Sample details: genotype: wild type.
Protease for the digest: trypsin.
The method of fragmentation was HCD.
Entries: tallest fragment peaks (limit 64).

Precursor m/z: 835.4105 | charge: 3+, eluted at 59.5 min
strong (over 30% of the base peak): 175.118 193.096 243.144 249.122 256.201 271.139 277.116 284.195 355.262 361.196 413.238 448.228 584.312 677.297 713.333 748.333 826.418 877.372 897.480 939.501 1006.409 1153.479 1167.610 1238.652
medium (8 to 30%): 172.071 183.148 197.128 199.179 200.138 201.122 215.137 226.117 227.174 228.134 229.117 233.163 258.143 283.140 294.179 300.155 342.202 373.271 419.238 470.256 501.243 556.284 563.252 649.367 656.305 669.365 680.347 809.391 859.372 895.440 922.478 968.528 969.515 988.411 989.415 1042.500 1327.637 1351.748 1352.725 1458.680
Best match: [Carbamidomethyl]-NVTFHGILLDALFEEANDSWR (85%)
Mods: carbamidomethylation on the N-terminus
Formula: C113H166N30O35
Calculated monoisotopic mass: 2503.2132 Da
Precursor error: -1.4 ppm
Share of listed intensity explained: 65%
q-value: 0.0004
Measured neutral mass: 2503.210 Da
Ion assignments: 448.228 y3 | 243.144 a2 | 748.333 y6 | 877.372 y7 | 826.418 b7 | 1006.409 y8 | 1238.652 b11 | 175.118 y1 | 677.297 y5 | 1153.479 y9 | 271.139 b2 | 939.501 b8 | 1167.610 b10 | 277.116 FE internal | 713.333 b6 | 584.312 b10^2 | 249.122 TF internal | 284.195 GIL internal | 361.196 y2 | 413.238 LLDA internal | 563.252 y4 | 809.391 b7-NH3 | 342.202 LLD internal | 172.071 b1 | 201.122 VT internal | 859.372 y7-H2O | 922.478 b8-NH3 | 989.415 y8-H2O+i | 300.155 LDA internal | 501.243 b4-H2O | 988.411 y8-H2O | 199.179 IL-CO internal | 470.256 b8^2 | 229.117 LD internal | 227.174 IL internal